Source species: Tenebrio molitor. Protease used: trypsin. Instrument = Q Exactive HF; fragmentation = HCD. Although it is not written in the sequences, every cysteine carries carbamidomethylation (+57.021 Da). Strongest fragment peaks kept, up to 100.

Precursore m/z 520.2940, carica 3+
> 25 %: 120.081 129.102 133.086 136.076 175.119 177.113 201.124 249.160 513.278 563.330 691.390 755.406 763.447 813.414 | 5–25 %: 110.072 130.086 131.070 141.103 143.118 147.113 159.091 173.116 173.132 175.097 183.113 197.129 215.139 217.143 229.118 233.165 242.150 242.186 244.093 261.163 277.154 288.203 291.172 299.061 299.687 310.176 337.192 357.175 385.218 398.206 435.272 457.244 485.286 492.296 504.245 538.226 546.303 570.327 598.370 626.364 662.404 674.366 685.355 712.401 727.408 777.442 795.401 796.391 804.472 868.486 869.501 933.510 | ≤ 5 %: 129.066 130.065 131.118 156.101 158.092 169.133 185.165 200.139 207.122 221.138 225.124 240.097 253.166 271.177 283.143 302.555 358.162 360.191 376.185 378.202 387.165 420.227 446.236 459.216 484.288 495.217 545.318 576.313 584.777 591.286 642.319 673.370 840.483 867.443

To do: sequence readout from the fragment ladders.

A precursor at m/z 520.2940 with charge 3+ means a neutral mass of 1557.860 Da.

y series from the C-terminal end, starting value H2O + H+ (19.018):
y1 175.119: +156.101 = R
y2 288.203: +113.084 = L/I
y3 435.272: +147.069 = F
y4 563.330: +128.058 = Q
y5 691.390: +128.060 = Q
y6 804.472: +113.082 = L/I
y7 933.510: +129.038 = E
From the end of the y ladder to the whole peptide (MH+): 625.36 = a stretch that the mass alone does not identify

Start at 1.007 (a proton) and follow the b series from the N-terminus:
b ion 385.218: +384.211 = a stretch that the mass alone does not identify
b ion 513.278: +128.060 = Q
b ion 626.364: +113.086 = L/I
b ion 755.406: +129.042 = E
b ion 868.486: +113.080 = L/I

Reading, N- to C-terminus: [gap 384.211]QLELQQFLR (unresolved stretches are given as masses). L is written for L/I.

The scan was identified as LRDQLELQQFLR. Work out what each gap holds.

384.211 = LRD (calculated 384.212)
The peptide's calculated mass is 1557.863 Da.

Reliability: 0.99
Peak assignments: 120.081 is F immonium | 158.092 is y1-NH3 | 175.119 is y1 | 253.166 is b2-NH3 | 271.177 is y2-NH3 | 288.203 is y2 | 357.175 is int(DQL) | 378.202 is b6 2+ | 385.218 is b3 | 435.272 is y3 | 485.286 is a4 | 513.278 is b4 | 545.318 is y4-H2O | 546.303 is y4-NH3 | 563.330 is y4 | 598.370 is a5 | 626.364 is b5 | 674.366 is y5-NH3 | 691.390 is y5 | 727.408 is a6 | 755.406 is b6 | 804.472 is y6 | 868.486 is b7 | 933.510 is y7